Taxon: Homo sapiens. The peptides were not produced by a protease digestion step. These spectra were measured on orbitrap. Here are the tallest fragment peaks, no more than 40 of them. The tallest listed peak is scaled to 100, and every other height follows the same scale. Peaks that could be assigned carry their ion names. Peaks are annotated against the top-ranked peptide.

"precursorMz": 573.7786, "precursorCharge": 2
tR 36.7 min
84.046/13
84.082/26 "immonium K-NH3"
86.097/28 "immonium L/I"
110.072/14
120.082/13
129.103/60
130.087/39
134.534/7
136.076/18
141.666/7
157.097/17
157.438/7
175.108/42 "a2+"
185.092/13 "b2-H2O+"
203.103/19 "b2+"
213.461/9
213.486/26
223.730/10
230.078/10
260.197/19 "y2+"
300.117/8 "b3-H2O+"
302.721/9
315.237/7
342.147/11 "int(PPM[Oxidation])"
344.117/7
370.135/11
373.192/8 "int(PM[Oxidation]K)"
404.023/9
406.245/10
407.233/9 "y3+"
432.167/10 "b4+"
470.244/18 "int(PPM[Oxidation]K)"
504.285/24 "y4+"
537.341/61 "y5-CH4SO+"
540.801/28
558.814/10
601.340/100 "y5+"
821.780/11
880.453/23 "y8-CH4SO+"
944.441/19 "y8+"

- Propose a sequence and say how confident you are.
  TTDNNPPM[Oxidation]KL (secure, 99%)